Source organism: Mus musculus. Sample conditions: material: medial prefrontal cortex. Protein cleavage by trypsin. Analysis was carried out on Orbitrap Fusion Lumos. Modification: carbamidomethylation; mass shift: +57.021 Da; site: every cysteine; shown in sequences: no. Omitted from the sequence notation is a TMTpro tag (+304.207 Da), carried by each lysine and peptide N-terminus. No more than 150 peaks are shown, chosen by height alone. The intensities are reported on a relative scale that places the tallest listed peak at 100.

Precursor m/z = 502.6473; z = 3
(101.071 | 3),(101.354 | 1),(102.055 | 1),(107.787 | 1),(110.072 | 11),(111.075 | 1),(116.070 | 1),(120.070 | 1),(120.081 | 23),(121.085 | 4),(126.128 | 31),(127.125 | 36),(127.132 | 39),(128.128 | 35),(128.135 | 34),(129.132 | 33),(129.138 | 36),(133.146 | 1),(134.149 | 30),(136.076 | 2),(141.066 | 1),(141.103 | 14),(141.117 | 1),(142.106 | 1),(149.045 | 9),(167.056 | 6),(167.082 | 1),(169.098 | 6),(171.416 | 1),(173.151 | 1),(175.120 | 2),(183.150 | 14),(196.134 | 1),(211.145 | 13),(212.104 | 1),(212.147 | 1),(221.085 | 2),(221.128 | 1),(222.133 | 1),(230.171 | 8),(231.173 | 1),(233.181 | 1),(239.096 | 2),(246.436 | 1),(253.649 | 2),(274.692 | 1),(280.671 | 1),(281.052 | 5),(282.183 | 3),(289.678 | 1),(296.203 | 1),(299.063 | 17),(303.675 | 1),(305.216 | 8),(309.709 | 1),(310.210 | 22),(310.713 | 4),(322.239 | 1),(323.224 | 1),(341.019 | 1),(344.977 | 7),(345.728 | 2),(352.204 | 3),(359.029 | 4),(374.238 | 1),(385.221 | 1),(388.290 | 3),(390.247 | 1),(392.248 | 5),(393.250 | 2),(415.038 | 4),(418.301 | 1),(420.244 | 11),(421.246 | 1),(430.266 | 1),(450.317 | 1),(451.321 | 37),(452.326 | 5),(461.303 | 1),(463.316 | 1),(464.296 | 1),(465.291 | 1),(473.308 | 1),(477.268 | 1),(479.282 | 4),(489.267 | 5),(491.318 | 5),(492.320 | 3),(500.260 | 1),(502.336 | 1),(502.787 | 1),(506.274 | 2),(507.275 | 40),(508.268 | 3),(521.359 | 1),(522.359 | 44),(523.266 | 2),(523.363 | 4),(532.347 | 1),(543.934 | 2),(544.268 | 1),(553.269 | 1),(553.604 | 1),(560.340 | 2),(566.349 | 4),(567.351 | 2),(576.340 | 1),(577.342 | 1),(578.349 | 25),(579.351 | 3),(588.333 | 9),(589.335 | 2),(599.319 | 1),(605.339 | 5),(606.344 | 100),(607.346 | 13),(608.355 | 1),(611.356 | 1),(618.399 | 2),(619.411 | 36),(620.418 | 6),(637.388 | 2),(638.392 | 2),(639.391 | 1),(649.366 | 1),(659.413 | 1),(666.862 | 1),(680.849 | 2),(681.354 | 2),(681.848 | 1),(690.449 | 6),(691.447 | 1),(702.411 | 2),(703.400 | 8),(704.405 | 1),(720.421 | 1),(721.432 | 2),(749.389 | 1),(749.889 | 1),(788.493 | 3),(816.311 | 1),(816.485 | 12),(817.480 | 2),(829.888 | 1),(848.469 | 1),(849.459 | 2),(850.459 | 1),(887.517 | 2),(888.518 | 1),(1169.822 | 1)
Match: DSVPLAPAK
Assignment confidence: near certain
PTMs: only the fixed ones; Elemental formula: C56[13C]14H118N12[15N]4O19; Bonds covered: 8 of 8; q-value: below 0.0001; From protein: Microtubule-associated protein 6 (Map6, Q7TSJ2); Taxon: Mus musculus; Observed mass: 1504.920 Da
Peak assignments:
- reporter, 126.128
- reporter, 127.125
- reporter, 127.132
- reporter, 128.128
- reporter, 128.135
- reporter, 129.132
- reporter, 129.138
- reporter, 133.146
- reporter, 134.149
- AP-CO internal, 141.103
- AP-CO internal+i, 142.106
- AP internal, 169.098
- PL-CO internal, 183.150
- PL internal, 211.145
- PL internal+i, 212.147
- PLA internal, 282.183
- intact tag, 305.216
- y(3)^2, 310.210
- y(3)^2+i, 310.713
- y(4)^2, 345.728
- a(1), 392.248
- a(1)+i, 393.250
- b(1), 420.244
- b(1)+i, 421.246
- y(1), 451.321
- y(1)+i, 452.326
- a(2), 479.282
- b(2)-H2O, 489.267
- b(2), 507.275
- y(2), 522.359
- y(2)+i, 523.363
- a(3), 578.349
- a(3)+i, 579.351
- b(3)-H2O, 588.333
- b(3)-H2O+i, 589.335
- b(3), 606.344
- b(3)+i, 607.346
- b(3)+2i, 608.355
- y(3), 619.411
- y(3)+i, 620.418
- y(4), 690.449
- y(4)+i, 691.447
- b(4), 703.400
- b(4)+i, 704.405
- b(5), 816.485
- b(6), 887.517
- b(6)+i, 888.518